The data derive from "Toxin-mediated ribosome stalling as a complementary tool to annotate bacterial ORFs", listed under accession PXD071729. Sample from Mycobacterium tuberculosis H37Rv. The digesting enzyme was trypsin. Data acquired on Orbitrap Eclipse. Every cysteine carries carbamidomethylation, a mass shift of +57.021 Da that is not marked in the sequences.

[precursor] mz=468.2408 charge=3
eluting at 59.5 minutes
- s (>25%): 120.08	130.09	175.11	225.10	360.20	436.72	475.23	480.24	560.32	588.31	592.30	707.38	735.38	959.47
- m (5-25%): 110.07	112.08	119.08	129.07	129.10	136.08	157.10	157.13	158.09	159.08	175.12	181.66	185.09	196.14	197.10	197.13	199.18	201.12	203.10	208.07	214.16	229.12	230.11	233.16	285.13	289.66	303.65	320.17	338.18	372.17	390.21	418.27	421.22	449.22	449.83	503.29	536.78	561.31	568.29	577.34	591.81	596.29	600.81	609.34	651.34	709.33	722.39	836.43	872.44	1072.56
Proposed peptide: TTQISHFIDGQR
Confidence in the match: very strong, 99%
Molecular formula: C60H95N19O20
Monoisotopic mass: 1401.7001 Da
Precursor mass error: +0.4 ppm
Intensity explained: 63%
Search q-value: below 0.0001
Species: Mycobacterium tuberculosis
Observed mass: 1401.701 Da
Order not fixed by the main ion series: G10-Q11
Explained peaks: 735.38 y6, 360.20 y3, 588.31 y5, 959.47 y8, 475.23 y4, 592.30 y10-NH3^2+, 436.72 y7^2+, 120.08 F immonium, 480.24 y8^2+, 175.11 a2, 225.10 int(SH), 201.12 int(IS), 110.07 H immonium, 872.44 y7, 591.81 y10-H2O^2+, 203.10 b2, 175.12 y1, 230.11 int(TQ), 536.78 y9^2+, 185.09 b2-H2O, 372.17 int(SHF), 651.34 y11^2+, 197.10 int(SH-CO), 285.13 int(HF), 1072.56 y9, 600.81 y10^2+, 158.09 y1-NH3, 320.17 int(ISH-H2O), 338.18 int(ISH)
Likely also present: VEFGIASGR (2+, m/z 468.25): 229.12 b2, 390.21 y4, 503.29 y5, 560.32 y6, 707.38 y7, 836.43 y8